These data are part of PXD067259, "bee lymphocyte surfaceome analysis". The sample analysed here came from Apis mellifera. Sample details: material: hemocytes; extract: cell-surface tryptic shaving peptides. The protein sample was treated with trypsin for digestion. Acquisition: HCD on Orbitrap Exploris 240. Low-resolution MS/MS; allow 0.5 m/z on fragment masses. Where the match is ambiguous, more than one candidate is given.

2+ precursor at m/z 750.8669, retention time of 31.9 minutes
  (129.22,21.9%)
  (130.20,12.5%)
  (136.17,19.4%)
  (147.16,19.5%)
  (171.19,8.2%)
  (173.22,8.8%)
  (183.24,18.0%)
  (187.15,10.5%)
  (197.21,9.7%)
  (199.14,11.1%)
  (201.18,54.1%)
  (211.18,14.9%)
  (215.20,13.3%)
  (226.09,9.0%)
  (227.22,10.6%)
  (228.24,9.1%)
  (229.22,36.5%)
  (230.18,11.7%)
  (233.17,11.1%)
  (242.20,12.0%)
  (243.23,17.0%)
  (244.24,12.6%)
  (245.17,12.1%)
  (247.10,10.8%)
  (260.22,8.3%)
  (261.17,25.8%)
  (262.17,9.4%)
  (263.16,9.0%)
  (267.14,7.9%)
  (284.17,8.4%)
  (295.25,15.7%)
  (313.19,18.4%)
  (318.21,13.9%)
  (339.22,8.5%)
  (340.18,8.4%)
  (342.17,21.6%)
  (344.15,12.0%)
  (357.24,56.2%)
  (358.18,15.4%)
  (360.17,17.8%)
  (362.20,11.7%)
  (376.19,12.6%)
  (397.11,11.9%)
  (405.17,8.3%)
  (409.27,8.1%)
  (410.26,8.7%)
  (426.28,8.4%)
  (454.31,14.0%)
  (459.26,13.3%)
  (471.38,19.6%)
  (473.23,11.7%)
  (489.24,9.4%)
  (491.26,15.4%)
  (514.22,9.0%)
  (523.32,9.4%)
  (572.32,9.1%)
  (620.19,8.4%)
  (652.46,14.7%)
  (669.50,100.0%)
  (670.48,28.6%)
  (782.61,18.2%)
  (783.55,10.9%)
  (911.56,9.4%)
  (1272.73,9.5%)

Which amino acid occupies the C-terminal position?
Lysine (K)

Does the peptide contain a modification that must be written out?
No, none.

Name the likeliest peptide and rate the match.
VEDDMEIPTNPLK (confidence 0.99)

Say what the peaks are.
- 129.22: y1-H2O+
- 147.16: y1+
- 201.18: a2+
- 211.18: b2-H2O+
- 229.22: b2+
- 242.20: y2-H2O+
- 243.23: y2-NH3+
- 260.22: y2+
- 339.22: y3-H2O+
- 344.15: b3+
- 357.24: y3+
- 358.18: y3+ iso1
- 454.31: y4-NH3+
- 459.26: b4+
- 471.38: y4+
- 572.32: b5-H2O+ or y5+
- 652.46: y6-NH3+
- 669.50: y6+
- 670.48: y6+ iso1
- 782.61: y7+
- 783.55: y7+ iso1
- 911.56: y8+
- 1272.73: y11+

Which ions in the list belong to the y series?
y1, y2, y3, y4, y6, y7, y8 and y11.

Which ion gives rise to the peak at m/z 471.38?
The ion y4+ accounts for m/z 471.38: the last 4 residues (NPLK), charge 1+.